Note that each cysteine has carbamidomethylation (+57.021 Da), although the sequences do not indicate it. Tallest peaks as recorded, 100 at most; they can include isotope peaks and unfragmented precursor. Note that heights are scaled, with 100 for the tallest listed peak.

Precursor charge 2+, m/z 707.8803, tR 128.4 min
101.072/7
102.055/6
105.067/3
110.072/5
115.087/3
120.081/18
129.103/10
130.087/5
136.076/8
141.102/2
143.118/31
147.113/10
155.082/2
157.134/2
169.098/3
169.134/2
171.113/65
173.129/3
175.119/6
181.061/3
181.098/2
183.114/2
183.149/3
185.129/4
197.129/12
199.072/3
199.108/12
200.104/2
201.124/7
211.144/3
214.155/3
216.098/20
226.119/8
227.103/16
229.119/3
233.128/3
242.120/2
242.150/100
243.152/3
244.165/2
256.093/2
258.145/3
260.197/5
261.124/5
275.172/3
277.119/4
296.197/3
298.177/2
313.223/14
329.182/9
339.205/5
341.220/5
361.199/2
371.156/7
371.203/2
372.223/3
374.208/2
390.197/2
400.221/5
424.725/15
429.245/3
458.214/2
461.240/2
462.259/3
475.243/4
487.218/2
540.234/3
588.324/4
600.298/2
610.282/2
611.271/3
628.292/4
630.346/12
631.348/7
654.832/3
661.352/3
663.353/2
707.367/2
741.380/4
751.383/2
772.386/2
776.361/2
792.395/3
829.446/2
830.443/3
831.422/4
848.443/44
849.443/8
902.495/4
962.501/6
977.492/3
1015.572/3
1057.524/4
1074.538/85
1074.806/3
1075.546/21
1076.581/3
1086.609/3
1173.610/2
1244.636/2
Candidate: AVAVPEPYINWR
Estimated confidence: near certain
Error: +3.9 ppm; Backbone bonds with an ion: 10 of 11; Precursor neutral mass: 1413.746 Da; Stretches of unproven order: A1-V2
Fragment annotation: 175.119 is y1, 361.199 is y2, 475.243 is y3, 588.324 is y4, 751.383 is y5, 848.443 is y6, 424.725 is y6++, 977.492 is y7, 1074.538 is y8, 1173.610 is y9, 1244.636 is y10, 171.113 is b2, 242.150 is b3, 341.220 is b4, 458.214 is y3-NH3, 831.422 is y6-NH3, 663.353 is y11-H2O++, 143.118 is a2, 214.155 is a3, 313.223 is a4, 169.134 is int(VP-CO), 197.129 is int(VP), 199.108 is int(PE-CO), 227.103 is int(PE), 233.128 is int(PY-CO), 261.124 is int(PY), 374.208 is int(PYI), 487.218 is int(PEPY), 102.055 is Imm-E, 136.076 is Imm-Y, 243.152 is b3 isotope, 849.443 is y6 isotope, 1075.546 is y8 isotope

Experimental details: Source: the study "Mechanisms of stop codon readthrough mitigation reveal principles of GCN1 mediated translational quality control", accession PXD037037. Species in the dataset: Caenorhabditis elegans and Homo sapiens. Digestion enzyme: trypsin. Acquired on Q Exactive HF with HCD.